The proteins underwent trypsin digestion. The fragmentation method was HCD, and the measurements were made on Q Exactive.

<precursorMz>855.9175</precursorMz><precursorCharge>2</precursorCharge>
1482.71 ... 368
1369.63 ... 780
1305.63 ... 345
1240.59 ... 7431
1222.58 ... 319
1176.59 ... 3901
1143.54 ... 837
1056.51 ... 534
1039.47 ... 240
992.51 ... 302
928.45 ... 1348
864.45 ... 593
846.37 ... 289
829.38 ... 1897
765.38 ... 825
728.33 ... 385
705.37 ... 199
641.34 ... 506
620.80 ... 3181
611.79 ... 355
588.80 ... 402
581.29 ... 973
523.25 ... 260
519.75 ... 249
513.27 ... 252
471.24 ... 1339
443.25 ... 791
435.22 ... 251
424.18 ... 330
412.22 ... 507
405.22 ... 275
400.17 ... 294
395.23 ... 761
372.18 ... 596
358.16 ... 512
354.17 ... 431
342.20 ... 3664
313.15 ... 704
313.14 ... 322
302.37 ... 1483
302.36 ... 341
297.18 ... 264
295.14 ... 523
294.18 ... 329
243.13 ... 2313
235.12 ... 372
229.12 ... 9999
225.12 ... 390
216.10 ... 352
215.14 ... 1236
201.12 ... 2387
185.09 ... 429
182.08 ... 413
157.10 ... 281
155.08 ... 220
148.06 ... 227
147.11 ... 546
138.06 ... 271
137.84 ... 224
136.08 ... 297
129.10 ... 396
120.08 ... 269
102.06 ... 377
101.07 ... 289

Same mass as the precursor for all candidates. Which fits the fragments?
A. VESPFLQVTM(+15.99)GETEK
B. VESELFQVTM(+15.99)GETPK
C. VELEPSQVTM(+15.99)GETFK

C - VELEPSQVTM(+15.99)GETFK. How many b and y ions does each candidate match? 4 for A, 3 for B and 16 for C.

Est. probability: 0.99
Annotation:
y1 147.11
y2 294.18
y3 395.23
y5 581.29
y6 728.33
y7 829.38
y8 928.45
y9 1056.51
y10 1143.54
y11 1240.59
y11^2 620.80
y12 1369.63
y13 1482.71
b2 229.12
b3 342.20
b4 471.24
y1-18 129.10
y9-64 992.51
y9-17 1039.47
y9-18^2 519.75
y11-64 1176.59
y11-18 1222.58
y11-64^2 588.80
y11-18^2 611.79
y12-64 1305.63
b7-18 765.38
b8-18 864.45
a2 201.12
a4 443.25
int. PS-28 157.10
int. PS 185.09
int. EL-28 215.14
int. SQ 216.10
int. EL-18 225.12
int. EL 243.13
int. PSQ-18 295.14
int. PSQ 313.15
int. ELE-18 354.17
int. ELE 372.18
int. PSQV 412.22
int. PSQVT 513.27
imm(Q) 101.07
imm(E) 102.06
imm(F) 120.08